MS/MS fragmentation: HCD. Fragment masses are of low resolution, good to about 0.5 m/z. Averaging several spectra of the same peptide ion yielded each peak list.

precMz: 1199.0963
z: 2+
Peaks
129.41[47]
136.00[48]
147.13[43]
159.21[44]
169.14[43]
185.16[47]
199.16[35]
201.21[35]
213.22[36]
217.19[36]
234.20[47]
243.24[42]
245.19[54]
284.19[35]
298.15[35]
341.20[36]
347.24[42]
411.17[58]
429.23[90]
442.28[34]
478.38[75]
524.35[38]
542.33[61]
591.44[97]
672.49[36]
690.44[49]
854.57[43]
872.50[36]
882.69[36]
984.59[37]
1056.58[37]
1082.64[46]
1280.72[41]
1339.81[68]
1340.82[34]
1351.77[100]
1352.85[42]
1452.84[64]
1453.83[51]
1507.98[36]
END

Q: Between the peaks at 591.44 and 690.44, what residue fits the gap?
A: gap=99.00; residue=valine (V); residue mass=99.07

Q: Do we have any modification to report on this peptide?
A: Negative.

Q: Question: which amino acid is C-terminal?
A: Lysine, written K.

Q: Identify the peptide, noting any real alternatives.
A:
#1 DETTLESNGVAENSFLVIMLSK 0.99

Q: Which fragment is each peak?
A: {"147.13": "y1", "217.19": "a2", "234.20": "y2", "245.19": "b2", "347.24": "y3", "429.23": "b4-H2O", "478.38": "y4", "542.33": "b5-H2O", "591.44": "y5", "690.44": "y6", "1280.72": "y11", "1351.77": "y12", "1352.85": "y12 iso1", "1507.98": "y14"}

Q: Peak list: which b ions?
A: b2.

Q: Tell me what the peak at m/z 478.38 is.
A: The peak at m/z 478.38 belongs to y4, i.e. the last 4 residues (MLSK), charge 1+.